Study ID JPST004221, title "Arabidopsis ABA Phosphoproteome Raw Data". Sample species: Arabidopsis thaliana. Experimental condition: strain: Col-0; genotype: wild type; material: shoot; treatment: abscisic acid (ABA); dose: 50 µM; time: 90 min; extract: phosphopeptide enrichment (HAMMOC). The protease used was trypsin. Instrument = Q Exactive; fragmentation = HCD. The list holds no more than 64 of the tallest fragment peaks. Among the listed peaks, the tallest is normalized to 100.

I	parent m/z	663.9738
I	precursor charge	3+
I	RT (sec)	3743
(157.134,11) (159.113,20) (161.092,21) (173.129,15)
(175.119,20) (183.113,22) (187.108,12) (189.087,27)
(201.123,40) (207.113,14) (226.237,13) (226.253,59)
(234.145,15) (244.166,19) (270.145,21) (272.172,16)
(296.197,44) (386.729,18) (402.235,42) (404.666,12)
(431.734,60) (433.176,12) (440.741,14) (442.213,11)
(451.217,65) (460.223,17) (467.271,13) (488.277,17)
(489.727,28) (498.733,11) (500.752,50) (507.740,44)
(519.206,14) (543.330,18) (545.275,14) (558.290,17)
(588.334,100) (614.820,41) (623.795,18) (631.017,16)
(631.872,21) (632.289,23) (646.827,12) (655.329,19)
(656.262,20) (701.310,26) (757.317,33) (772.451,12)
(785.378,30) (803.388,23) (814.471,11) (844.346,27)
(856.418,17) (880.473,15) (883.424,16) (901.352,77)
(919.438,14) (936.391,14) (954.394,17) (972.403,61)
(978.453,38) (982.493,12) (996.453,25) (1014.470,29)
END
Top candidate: TSSNELSISVAGSTSS[+79.9663]PASK (0.80); TSSNELSISVAGSTS[+79.9663]SPASK (0.20)
Same sequence; the site is what is uncertain.
Observed mass: 1988.900 Da
Ion assignments (first sequence): {"a(2)": 161.092, "b(2)": 189.087, "y(2)": 234.145, "y(4)": 402.235, "b(5)": 519.206, "y(6)-98": 558.290, "b(6)": 632.289, "y(6)": 656.262, "b(7)-18": 701.310, "y(7)": 757.317, "y(9)-98": 803.388, "y(8)": 844.346, "b(9)": 919.438, "y(10)-18": 954.394, "y(10)": 972.403}